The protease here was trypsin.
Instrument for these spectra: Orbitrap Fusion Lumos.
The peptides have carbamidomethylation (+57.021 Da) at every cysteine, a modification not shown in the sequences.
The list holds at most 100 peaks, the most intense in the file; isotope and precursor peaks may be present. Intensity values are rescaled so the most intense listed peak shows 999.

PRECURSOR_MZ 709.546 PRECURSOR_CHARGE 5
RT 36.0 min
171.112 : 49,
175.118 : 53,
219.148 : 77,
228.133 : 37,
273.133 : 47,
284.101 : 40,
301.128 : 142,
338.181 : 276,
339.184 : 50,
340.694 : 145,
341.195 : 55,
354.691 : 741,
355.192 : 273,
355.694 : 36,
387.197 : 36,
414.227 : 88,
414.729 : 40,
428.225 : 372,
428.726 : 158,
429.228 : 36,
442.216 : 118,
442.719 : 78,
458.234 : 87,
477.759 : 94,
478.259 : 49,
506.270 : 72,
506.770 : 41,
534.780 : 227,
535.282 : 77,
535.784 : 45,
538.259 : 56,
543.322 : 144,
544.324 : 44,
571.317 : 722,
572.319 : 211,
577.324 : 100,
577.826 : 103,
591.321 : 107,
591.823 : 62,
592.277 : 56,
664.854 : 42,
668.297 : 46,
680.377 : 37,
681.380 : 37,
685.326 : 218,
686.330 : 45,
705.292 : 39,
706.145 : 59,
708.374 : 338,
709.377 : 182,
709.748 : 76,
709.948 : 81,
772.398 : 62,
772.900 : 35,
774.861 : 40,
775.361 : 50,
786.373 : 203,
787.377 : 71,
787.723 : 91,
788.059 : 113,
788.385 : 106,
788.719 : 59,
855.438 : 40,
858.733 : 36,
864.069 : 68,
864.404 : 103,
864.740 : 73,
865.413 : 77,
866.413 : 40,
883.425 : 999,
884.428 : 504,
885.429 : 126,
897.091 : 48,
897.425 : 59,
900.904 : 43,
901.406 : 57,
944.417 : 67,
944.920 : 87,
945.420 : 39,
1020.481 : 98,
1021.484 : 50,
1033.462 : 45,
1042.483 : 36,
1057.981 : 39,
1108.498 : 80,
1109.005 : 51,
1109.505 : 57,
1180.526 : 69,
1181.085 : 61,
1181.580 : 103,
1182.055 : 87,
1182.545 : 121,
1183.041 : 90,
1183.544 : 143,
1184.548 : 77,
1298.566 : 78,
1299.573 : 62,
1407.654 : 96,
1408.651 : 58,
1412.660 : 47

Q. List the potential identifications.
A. RTEALHFVGGIFTNLSHDHLDYHPTFAEYR 0.99

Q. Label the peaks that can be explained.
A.
175.118	y1
338.181	y2
538.259	y4
685.326	y5
786.373	y6
883.425	y7
442.216	y7^2+
1020.481	y8
1183.544	y9
592.277	y9^2+
1298.566	y10
774.861	y12^2+
900.904	y14^2+
944.417	y15^2+
1057.981	y17^2+
1108.498	y18^2+
864.069	y22^3+
897.091	y23^3+
387.197	b3
458.234	b4
571.317	b5
354.691	b6^2+
855.438	b7
428.225	b7^2+
477.759	b8^2+
506.270	b9^2+
534.780	b10^2+
591.321	b11^2+
664.854	b12^2+
772.398	b14^2+
1181.085	b21^2+
787.723	b21^3+
668.297	y5-NH3
543.322	a5
706.145	precursor-NH3^5+
171.112	internal-GI
228.133	internal-NL
273.133	internal-YH-CO
301.128	internal-YH
339.184	y2 13C
355.192	b6^2+ 13C
355.694	b6^2+ 13C2
428.726	b7^2+ 13C
429.228	b7^2+ 13C2
442.719	y7^2+ 13C
478.259	b8^2+ 13C
506.770	b9^2+ 13C
535.282	b10^2+ 13C
535.784	b10^2+ 13C2
544.324	a5 13C
572.319	b5 13C
591.823	b11^2+ 13C
686.330	y5 13C
772.900	b14^2+ 13C
775.361	y12^2+ 13C
787.377	y6 13C
788.059	b21^3+ 13C
864.404	y22^3+ 13C
864.740	y22^3+ 13C2
884.428	y7 13C
885.429	y7 13C2
897.425	y23^3+ 13C
901.406	y14^2+ 13C
944.920	y15^2+ 13C
945.420	y15^2+ 13C2
1021.484	y8 13C
1109.005	y18^2+ 13C
1109.505	y18^2+ 13C2
1181.580	b21^2+ 13C
1184.548	y9 13C
1299.573	y10 13C

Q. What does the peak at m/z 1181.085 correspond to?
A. The signal at m/z 1181.085 corresponds to b21^2+, namely the first 21 residues (RTEALHFVGGIFTNLSHDHLD), charge 2+.

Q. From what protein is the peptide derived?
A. UDP-N-acetylmuramoyl-L-alanyl-D-glutamate--2,6-diaminopimelate ligase (murE, A5FIX9), residues 189 to 218.